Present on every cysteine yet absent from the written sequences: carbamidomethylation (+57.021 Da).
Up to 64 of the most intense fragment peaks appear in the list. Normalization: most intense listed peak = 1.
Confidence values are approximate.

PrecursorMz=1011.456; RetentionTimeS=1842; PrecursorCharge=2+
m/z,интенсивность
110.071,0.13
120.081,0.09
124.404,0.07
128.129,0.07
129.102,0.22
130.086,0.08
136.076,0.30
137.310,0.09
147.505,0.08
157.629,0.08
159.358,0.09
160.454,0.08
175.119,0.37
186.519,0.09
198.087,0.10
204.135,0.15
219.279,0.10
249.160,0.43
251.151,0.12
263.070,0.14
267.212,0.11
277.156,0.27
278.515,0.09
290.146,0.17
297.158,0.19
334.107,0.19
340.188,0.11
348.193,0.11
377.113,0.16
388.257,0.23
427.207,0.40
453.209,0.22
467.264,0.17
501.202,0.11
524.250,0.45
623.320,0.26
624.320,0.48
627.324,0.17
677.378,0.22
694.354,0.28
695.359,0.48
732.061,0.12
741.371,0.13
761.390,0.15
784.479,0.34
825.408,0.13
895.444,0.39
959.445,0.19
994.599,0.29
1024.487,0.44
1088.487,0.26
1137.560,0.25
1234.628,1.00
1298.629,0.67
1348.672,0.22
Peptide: YIADM[+15.9949]NPIEAM[+15.9949]NSIHDR (prob. 99%)
Mods: oxidation on M5 and oxidation on M11 | Calculated mass: 2020.8983 Da | Bond coverage: 10 of 16 | Protein's organism: Prevotella intermedia
What each peak is: 110.071 is imm. H, 136.076 is imm. Y, 175.119 is y1, 249.160 is a2, 277.156 is b2, 290.146 is y2, 334.107 is internal ADM[+15.9949], 340.188 is internal PIE, 348.193 is b3, 377.113 is internal DM[+15.9949]N, 427.207 is y3, 453.209 is internal SIHD, 627.324 is y5, 741.371 is y6, 895.444 is y8-CH4SO, 959.445 is y8, 1024.487 is y9-CH4SO, 1088.487 is y9, 1234.628 is y11-CH4SO, 1298.629 is y11, 1348.672 is y12-CH4SO

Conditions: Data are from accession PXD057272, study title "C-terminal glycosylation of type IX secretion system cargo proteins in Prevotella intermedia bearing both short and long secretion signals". The sample material stems from Prevotella intermedia ATCC 25611 = DSM 20706. Digest: trypsin. Measured on Orbitrap Fusion Lumos.